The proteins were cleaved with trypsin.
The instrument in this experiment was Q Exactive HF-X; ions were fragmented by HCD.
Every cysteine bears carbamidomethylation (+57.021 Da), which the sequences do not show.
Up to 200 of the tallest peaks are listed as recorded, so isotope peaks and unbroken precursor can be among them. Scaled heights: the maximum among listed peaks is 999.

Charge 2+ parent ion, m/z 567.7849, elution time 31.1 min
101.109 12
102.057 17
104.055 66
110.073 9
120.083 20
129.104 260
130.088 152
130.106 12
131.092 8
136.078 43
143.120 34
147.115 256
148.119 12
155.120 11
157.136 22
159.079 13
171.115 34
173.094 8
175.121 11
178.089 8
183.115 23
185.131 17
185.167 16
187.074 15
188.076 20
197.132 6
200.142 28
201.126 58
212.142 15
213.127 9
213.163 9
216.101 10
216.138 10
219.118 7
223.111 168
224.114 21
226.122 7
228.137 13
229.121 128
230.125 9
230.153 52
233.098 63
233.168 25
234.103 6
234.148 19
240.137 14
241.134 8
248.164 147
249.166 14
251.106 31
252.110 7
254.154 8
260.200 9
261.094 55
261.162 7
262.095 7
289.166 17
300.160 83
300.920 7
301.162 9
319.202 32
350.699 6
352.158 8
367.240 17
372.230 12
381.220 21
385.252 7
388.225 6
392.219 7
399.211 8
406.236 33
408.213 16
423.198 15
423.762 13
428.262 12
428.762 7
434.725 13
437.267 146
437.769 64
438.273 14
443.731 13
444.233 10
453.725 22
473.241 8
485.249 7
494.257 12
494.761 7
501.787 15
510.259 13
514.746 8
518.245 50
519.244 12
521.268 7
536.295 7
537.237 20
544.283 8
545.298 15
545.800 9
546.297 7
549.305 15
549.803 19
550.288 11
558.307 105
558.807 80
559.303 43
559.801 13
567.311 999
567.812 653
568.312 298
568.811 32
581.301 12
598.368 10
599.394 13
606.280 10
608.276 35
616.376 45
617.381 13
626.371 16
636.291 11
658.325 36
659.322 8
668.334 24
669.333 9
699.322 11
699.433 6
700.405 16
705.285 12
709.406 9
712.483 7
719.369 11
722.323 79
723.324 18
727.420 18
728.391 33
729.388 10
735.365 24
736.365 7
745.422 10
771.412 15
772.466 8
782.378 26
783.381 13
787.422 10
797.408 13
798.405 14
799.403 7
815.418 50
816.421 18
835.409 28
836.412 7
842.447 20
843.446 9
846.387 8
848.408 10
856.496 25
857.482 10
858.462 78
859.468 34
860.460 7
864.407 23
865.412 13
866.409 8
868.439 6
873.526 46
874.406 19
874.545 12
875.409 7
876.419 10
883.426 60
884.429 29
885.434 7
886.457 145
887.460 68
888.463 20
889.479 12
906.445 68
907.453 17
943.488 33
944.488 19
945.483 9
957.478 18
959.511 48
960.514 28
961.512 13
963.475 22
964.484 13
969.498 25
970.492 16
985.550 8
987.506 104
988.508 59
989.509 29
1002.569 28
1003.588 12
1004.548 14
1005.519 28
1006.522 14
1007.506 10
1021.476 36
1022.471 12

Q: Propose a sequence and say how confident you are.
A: IDALNANM(+15.99)EK
Estimated confidence: 99%

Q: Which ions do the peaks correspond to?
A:
101.109 → imm K
102.057 → imm E
104.055 → imm M
129.104 → y1-H2O
130.088 → y1-NH3
130.106 → y1-H2O 13C
131.092 → y1-NH3 13C
147.115 → y1
148.119 → y1 13C
201.126 → a2
229.121 → b2
230.125 → b2 13C
300.160 → b3
301.162 → b3 13C
423.198 → y3
453.725 → y8²⁺
473.241 → y4-CH4SO
510.259 → b5-NH3
537.237 → y4
544.283 → y5-CH4SO
581.301 → b6-NH3
608.276 → y5
658.325 → y6-CH4SO
659.322 → y6-CH4SO 13C
722.323 → y6
723.324 → y6 13C
771.412 → y7-CH4SO
835.409 → y7
836.412 → y7 13C
842.447 → y8-CH4SO
843.446 → y8-CH4SO 13C
906.445 → y8
907.453 → y8 13C
957.478 → y9-CH4SO
1021.476 → y9
1022.471 → y9 13C
Another precursor seems to contribute: SYTNSAEFSK, charge 2, m/z 567.27; its peaks: y2 234.148, b2 251.106, b3 352.158, y3 381.220, y6 668.334, y7 782.378, y8 883.426